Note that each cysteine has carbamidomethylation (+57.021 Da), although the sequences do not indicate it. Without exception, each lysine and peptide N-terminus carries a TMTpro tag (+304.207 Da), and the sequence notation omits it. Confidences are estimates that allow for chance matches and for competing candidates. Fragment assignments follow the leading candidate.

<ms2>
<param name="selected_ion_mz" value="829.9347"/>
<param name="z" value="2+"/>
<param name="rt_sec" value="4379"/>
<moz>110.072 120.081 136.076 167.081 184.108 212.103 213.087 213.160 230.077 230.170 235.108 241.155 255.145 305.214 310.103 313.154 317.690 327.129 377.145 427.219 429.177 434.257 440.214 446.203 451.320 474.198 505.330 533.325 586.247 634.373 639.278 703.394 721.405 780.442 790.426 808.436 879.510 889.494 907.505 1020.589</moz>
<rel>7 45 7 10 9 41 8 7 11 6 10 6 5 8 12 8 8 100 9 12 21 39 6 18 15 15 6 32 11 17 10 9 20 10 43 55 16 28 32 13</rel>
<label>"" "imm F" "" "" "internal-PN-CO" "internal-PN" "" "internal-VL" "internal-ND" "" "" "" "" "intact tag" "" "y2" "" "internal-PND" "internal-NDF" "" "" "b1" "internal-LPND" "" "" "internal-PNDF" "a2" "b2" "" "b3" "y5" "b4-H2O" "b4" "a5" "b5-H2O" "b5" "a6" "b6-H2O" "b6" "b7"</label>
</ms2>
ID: EVTSSVLPNDFF, high
Modifications: only the fixed ones; Theoretical neutral mass: 1657.8524 Da; Precursor error: +1.5 ppm; Intensity explained: 79%; Backbone bonds with an ion: 8 of 11; Measured neutral mass: 1657.855 Da; Specificity: one end was not made by the enzyme

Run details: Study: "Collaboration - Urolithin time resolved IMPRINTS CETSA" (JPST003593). The sample under study is from Homo sapiens. The digesting enzyme was trypsin. The spectra come from Q Exactive, and fragmentation was by HCD.